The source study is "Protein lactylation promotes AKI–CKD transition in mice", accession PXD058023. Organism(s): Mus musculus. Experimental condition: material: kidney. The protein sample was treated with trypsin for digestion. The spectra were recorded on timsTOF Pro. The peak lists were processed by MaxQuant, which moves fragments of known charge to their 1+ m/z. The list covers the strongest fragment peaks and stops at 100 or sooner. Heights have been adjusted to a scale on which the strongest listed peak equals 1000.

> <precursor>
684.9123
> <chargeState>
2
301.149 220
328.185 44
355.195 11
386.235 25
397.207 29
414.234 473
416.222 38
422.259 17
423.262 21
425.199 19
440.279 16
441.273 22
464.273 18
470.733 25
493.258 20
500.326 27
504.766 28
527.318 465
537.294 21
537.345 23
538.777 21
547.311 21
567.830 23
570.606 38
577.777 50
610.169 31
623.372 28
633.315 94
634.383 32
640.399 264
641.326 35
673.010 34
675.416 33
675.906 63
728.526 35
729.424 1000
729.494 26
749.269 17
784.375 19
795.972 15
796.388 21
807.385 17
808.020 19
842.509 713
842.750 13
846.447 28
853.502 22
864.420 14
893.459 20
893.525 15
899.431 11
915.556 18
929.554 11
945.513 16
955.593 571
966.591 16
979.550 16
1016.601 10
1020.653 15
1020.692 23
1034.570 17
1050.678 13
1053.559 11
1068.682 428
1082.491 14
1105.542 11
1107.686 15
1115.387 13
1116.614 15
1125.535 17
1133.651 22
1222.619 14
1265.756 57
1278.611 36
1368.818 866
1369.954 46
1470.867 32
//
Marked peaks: [(729.42, "y7"), (842.51, "y8 +L"), (955.59, "y9 +I"), (1068.68, "y10 +L"), (301.15, "b2 +NK(cm)"), (414.23, "b3 +L"), (527.32, "b4 +I"), (640.40, "b5 +L"), (1020.65, "b9"), (1107.69, "b10 +S"), (1050.68, "y10-H2O"), (397.21, "b3-NH3"), (623.37, "b5-NH3"), (386.24, "a3"), (675.91, "parent-H2O²⁺"), (1368.82, "parent")]
Sequence: NK(cm)LILPGLISSR
ID confidence: likely, 75%
Could also be: none
Neutral mass: 1367.810 Da